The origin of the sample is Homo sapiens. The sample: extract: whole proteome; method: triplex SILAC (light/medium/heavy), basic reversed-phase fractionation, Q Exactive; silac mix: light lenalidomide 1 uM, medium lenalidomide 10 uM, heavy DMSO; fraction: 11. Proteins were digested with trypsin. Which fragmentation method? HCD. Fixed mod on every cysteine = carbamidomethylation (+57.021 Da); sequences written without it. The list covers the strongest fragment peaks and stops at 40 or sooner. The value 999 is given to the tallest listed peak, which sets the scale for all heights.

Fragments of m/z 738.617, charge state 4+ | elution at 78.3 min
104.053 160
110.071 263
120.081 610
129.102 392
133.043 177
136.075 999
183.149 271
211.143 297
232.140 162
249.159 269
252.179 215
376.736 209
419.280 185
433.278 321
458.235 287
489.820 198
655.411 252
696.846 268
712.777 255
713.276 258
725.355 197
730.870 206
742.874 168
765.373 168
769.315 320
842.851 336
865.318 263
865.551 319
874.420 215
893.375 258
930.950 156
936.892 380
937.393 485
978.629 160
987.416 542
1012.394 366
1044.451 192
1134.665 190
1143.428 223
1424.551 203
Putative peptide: VKKADLPLLTSTFLGSHMFSCCPEGR - confident
Modifications: only the fixed ones
Calculated monoisotopic mass: 2950.4503 Da
Cleavages seen: 14 of 25
Source protein: Eukaryotic translation initiation factor 2D (EIF2D, P41214)
Species: Homo sapiens
Observed mass: 2950.439 Da
Peaks accounted for: 104.053 (immonium M), 110.071 (immonium H), 120.081 (immonium F), 133.043 (immonium C(cam)), 211.143 (b2-NH3), 232.140 (y2), 376.736 (b7++), 433.278 (b8++), 458.235 (y4), 489.820 (b9++), 655.411 (b6), 712.777 (y12++), 713.276 (y12++ M+1), 769.315 (y13++), 842.851 (y14++), 865.318 (y7), 865.551 (b8), 893.375 (y15++), 936.892 (y16++), 937.393 (y16++ M+1), 978.629 (b9), 987.416 (y17++), 1012.394 (y8), 1143.428 (y9), 1424.551 (y12)